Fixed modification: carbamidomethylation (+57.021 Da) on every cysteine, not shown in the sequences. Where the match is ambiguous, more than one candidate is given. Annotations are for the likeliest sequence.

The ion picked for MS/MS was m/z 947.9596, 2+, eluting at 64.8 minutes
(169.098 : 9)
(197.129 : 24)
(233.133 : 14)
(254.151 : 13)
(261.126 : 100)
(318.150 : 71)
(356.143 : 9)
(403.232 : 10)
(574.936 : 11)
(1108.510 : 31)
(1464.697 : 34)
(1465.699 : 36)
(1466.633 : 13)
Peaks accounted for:
int(PA): 169.098
b_2-CH4SO: 197.129
a_2: 233.133
b_3-CH4SO: 254.151
b_2: 261.126
b_3: 318.150
int(PEE): 356.143
y_10: 1108.510
y_14: 1464.697
y_14 13C: 1465.699
First choice: M(ox)LGLPASTPEEGVESYAK
Estimated probability: 60%
Alternative assignments: none
Precursor neutral mass: 1893.905 Da

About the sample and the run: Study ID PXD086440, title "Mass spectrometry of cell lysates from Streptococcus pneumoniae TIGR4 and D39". Species in the dataset: Streptococcus pneumoniae TIGR4 and Streptococcus pneumoniae D39. Cell lysates of Streptococcus pneumoniae strains TIGR4, a TIGR4 prp deletion mutant and D39 were fractionated by size-exclusion chromatography to identify an unknown protease. Protein bands from SDS-PAGE of the collected fractions were excised and identified by LC-MS/MS. The digesting enzyme was trypsin. The instrument was Q Exactive HF.